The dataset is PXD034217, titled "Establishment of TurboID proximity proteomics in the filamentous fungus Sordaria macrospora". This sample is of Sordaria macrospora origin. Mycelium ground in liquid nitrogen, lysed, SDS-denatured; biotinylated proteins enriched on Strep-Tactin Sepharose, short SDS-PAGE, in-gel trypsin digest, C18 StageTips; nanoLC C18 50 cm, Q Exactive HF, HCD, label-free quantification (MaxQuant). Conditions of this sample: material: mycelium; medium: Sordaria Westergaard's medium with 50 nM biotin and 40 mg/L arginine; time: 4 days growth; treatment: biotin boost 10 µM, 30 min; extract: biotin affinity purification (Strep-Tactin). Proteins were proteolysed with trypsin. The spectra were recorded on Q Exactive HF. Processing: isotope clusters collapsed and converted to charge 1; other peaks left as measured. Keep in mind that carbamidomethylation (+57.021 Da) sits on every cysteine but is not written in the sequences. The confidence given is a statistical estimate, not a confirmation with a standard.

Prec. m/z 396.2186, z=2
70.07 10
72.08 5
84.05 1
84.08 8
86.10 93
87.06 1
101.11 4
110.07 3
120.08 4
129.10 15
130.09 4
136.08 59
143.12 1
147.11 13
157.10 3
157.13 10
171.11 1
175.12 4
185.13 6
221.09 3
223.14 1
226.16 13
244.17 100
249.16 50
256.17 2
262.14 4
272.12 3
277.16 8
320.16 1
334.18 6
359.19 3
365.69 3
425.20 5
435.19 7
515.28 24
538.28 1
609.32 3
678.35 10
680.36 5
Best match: LYGVDPK [high]
Mods: none; Chemical formula: C37H58N8O11; Calculated mass: 790.4225 Da; Error: +0.2 ppm; Intensity explained: 89%; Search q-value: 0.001; Species: Sordaria macrospora; Neutral mass: 790.423 Da; Order taken from the database: none
Identified fragments: 70.07: imm P, 72.08: imm V, 84.08: imm K-NH3, 86.10: imm L/I, 101.11: imm K, 129.10: y1-H2O, 130.09: y1-NH3, 136.08: imm Y, 147.11: y1, 157.10: int GV, 221.09: int YG, 226.16: y2-H2O, 244.17: y2, 249.16: a2, 272.12: int GVD, 277.16: b2, 320.16: int YGV, 334.18: b3, 359.19: y3, 435.19: int YGVD, 515.28: y5, 678.35: y6